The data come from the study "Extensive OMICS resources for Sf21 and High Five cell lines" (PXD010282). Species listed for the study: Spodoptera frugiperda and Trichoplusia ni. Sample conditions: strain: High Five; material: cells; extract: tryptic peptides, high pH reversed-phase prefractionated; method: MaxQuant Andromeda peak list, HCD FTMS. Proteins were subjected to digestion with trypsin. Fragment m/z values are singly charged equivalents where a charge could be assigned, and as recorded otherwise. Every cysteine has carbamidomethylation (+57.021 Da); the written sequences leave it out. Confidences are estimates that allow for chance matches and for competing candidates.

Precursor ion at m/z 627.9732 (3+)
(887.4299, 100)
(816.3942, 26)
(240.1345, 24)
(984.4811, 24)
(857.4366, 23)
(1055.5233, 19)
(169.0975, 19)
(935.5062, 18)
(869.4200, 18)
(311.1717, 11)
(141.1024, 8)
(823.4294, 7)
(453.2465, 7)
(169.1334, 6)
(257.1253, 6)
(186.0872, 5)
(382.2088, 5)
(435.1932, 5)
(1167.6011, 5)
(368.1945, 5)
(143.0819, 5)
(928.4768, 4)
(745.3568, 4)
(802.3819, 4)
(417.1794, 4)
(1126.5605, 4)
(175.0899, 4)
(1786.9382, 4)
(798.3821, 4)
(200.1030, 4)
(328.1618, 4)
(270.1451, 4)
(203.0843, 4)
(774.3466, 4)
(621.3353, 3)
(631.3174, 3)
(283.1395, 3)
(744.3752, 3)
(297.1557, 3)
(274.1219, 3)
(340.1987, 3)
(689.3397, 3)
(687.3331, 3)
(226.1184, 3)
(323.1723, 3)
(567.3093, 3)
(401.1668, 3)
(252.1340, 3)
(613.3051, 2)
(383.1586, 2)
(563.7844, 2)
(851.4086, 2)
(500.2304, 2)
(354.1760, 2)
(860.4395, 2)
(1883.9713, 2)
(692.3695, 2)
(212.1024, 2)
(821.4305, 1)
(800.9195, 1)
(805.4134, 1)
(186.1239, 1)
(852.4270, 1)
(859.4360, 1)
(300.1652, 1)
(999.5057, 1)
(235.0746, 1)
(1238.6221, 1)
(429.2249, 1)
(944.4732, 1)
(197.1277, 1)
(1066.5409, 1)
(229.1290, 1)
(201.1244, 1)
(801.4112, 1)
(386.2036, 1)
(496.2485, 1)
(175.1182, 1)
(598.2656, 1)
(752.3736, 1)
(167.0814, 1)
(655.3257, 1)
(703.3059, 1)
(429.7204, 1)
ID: MAAANNAATMPAHQVLDR (good, 90%)
Monoisotopic mass: 1880.8985 Da
Precursor error: -0.4 ppm
Matched intensity: 8%
Backbone bonds with an ion: 8 of 17
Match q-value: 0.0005
Protein match: Hemicentin-2 (LOC113497795, A0A7E5VYB8)
Protein's organism: Trichoplusia ni
Precursor neutral mass: 1880.898 Da
Residues whose order the peaks leave open: M1-A2, A4-N6, P11-D17
Peak identities:
175.0899: a2
175.1182: y1
203.0843: b2
274.1219: b3
386.2036: y3-NH3
655.3257: y12++
821.4305: y7-NH3
935.5062: y8
1066.5409: y9
1167.6011: y10
1238.6221: y11